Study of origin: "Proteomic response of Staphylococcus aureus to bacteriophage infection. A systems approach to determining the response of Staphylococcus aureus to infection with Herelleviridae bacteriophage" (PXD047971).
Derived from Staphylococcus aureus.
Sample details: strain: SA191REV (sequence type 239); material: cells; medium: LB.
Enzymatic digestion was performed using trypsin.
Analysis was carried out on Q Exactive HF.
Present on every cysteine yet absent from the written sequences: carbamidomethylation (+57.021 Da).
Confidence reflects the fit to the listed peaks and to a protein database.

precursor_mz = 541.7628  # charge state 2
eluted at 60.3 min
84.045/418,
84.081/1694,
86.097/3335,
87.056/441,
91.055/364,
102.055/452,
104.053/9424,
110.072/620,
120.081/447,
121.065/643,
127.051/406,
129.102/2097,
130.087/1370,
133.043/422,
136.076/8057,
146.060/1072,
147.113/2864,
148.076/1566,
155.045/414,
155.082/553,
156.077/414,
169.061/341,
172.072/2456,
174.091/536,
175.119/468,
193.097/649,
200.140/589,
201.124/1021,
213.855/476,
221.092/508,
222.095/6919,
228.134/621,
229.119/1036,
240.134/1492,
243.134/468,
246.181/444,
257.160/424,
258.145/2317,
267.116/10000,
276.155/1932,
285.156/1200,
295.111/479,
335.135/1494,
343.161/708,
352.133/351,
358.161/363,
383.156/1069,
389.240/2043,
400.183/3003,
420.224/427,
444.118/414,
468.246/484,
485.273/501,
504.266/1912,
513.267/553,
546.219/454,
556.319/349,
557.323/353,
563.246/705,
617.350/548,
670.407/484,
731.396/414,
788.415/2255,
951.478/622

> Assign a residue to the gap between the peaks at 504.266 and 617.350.
The gap amounts to 113.084; the matching residue is leucine or isoleucine (L/I) at residue mass 113.084.

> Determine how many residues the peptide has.
9 amino acid residues.

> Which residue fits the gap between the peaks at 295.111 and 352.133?
A residue mass of 57.021, that of glycine (G), matches the observed gap of 57.022.

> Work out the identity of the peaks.
147.113 (y1 +K), 276.155 (y2 +E), 389.240 (y3 +I), 504.266 (y4 +D), 617.350 (y5 +I), 731.396 (y6 +N), 788.415 (y7 +G), 951.478 (y8 +Y), 295.111 (b2 +MY), 352.133 (b3 +G), 129.102 (y1-H2O), 130.087 (y1-NH3), 258.145 (y2-H2O), 267.116 (a2), 172.072 (internal-GN), 193.097 (internal-YG-CO), 200.140 (internal-NI-CO), 201.124 (internal-ID-CO), 221.092 (internal-YG), 228.134 (internal-NI), 229.119 (internal-ID), 243.134 (internal-IE), 285.156 (internal-GNI), 335.135 (internal-YGN), 343.161 (internal-NID), 358.161 (internal-DIE), 400.183 (internal-GNID), 84.045 (immonium E-H2O), 84.081 (immonium K-NH3), 86.097 (immonium L/I), 87.056 (immonium N), 102.055 (immonium E), 104.053 (immonium M), 136.076 (immonium Y)

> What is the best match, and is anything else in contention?
1) MYGNIDIEK (99%)

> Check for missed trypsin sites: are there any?
Zero.